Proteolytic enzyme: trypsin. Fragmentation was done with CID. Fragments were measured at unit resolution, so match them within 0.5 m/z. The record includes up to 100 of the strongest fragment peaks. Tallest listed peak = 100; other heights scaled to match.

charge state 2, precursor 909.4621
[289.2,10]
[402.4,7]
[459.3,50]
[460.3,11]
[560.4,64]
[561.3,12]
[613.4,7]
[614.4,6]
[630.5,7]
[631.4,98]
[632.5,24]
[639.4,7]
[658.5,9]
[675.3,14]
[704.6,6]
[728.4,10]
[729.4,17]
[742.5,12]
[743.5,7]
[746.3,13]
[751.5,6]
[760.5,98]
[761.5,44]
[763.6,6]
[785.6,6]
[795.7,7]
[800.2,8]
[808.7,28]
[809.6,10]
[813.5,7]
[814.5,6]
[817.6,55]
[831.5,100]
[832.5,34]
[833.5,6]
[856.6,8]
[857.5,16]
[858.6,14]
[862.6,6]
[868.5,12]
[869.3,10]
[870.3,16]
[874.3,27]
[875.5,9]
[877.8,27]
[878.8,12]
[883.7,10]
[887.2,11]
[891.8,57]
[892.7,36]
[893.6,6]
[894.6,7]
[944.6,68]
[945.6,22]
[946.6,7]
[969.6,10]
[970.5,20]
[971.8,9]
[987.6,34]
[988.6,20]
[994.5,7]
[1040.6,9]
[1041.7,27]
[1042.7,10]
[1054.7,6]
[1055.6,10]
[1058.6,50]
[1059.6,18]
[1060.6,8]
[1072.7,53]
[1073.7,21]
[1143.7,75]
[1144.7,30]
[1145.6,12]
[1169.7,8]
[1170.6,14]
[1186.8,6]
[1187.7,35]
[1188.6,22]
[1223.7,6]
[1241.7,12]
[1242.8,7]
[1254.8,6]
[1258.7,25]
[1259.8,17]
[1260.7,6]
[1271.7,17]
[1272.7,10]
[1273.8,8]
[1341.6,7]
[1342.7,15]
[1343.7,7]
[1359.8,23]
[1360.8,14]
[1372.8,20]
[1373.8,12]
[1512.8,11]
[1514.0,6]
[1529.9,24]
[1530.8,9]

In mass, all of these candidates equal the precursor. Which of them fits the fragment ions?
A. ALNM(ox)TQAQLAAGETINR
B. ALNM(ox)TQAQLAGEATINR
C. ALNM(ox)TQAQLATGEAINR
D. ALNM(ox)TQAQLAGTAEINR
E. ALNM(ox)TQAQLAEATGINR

Answer: E

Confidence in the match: 0.99
Ion assignments: 289.2 y2, 402.4 y3, 459.3 y4, 560.4 y5, 631.4 y6, 760.5 y7, 831.5 y8, 944.6 y9, 1072.7 y10, 1143.7 y11, 1271.7 y12, 1372.8 y13, 817.6 y15++, 675.3 b6, 746.3 b7, 987.6 b9, 1058.6 b10, 1187.7 b11, 1258.7 b12, 1359.8 b13, 1529.9 b15, 613.4 y6-H2O, 742.5 y7-H2O, 813.5 y8-H2O, 1054.7 y10-H2O, 1055.6 y10-NH3, 1254.8 y12-NH3, 751.5 y14-H2O++, 658.5 b6-NH3, 728.4 b7-H2O, 729.4 b7-NH3, 857.5 b8-NH3, 969.6 b9-H2O, 970.5 b9-NH3, 1040.6 b10-H2O, 1041.7 b10-NH3, 1169.7 b11-H2O, 1170.6 b11-NH3, 1241.7 b12-NH3, 1341.6 b13-H2O, 1342.7 b13-NH3, 1512.8 b15-NH3, 874.3 y16++ or b8, 460.3 y4 iso1, 561.3 y5 iso1, 632.5 y6 iso1, 761.5 y7 iso1, 832.5 y8 iso1, 945.6 y9 iso1, 988.6 b9 iso1, 1042.7 b10-NH3 iso1, 1059.6 b10 iso1, 1073.7 y10 iso1, 1144.7 y11 iso1, 1188.6 b11 iso1, 1242.8 b12-NH3 iso1, 1259.8 b12 iso1, 1272.7 y12 iso1, 1343.7 b13-NH3 iso1, 1360.8 b13 iso1, 1373.8 y13 iso1, 1514.0 b15-NH3 iso1, 1530.8 b15 iso1